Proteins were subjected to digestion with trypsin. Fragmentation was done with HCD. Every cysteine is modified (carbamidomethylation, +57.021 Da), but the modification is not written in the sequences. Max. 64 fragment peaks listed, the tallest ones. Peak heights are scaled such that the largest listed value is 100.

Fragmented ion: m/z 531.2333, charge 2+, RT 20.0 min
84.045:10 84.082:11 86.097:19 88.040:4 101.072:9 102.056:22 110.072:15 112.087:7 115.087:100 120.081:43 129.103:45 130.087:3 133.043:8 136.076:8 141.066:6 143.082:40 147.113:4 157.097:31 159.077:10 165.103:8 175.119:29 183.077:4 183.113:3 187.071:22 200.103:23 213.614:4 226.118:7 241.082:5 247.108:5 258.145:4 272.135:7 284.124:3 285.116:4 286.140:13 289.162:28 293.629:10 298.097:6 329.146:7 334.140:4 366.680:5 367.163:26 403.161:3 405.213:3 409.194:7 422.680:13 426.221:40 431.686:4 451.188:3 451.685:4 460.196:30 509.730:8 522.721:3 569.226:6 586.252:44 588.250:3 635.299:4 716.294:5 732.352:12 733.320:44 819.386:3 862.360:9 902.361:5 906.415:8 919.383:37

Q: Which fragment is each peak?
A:
  84.045 imm. E-H2O
  102.056 imm. E
  110.072 imm. H
  112.087 imm. R-NH3
  115.087 a1
  120.081 imm. F
  133.043 imm. C(cam)
  143.082 b1
  159.077 internal GE-CO
  175.119 y1
  187.071 internal GE
  200.103 b2
  272.135 y2-NH3
  285.116 y4-NH3^2+
  289.162 y2
  293.629 y4^2+
  298.097 internal CH
  329.146 b3
  334.140 internal GEF
  367.163 y5^2+
  409.194 y3-NH3
  422.680 y6-H2O^2+
  426.221 y3
  431.686 y6^2+
  451.188 y7-H2O^2+
  451.685 y7-NH3^2+
  460.196 y7^2+
  522.721 precursor-NH3^2+
  569.226 y4-NH3
  586.252 y4
  716.294 y5-NH3
  733.320 y5
  862.360 y6
  902.361 y7-NH3
  919.383 y7

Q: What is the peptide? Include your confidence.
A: (carb)-VGEFCHNR (99%)

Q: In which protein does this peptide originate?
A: Ubiquitin-like modifier-activating enzyme 1 (UBA1, P22314), residues 175 to 182.

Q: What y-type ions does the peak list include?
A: y1, y2, y3, y4, y5, y6 and y7.